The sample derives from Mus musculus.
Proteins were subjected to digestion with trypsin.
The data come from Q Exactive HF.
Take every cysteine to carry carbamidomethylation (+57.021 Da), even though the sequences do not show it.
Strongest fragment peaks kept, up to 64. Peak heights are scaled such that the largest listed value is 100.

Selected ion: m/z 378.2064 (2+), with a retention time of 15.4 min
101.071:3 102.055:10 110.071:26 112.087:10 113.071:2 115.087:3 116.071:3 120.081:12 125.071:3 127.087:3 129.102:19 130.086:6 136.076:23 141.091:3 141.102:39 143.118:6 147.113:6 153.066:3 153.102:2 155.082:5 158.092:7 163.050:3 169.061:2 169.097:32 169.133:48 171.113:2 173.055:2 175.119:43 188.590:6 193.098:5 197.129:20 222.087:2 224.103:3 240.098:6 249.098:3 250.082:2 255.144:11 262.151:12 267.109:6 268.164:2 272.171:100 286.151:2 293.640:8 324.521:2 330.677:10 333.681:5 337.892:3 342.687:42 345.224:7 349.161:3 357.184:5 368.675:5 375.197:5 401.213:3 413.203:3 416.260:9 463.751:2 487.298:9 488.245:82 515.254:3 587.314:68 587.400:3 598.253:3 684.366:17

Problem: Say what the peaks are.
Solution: 175.12 y1 +R | 272.17 y2 +P | 401.21 y3 +Q[Deamidated] | 488.25 y4 +S | 587.31 y5 +V | 684.37 y6 +P | 342.69 y6^2 | 169.10 b2 +AP | 268.16 b3 +V | 158.09 y1-17 | 255.14 y2-17 | 333.68 y6-18^2 | 141.10 a2 | 169.13 int PV-28 | 197.13 int PV | 413.20 int PVSQ[Deamidated] | 112.09 Imm-R-17

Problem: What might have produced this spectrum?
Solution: APVSQ[Deamidated]PR
ID confidence: 0.99

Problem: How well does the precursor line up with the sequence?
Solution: The calculated m/z comes out at 378.2060, for an error of +1.2 ppm.

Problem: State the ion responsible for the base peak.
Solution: What appears at m/z 272.171 is y2, namely the last 2 residues (PR), charge 1+.

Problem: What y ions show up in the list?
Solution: y1, y2, y3, y4, y5 and y6.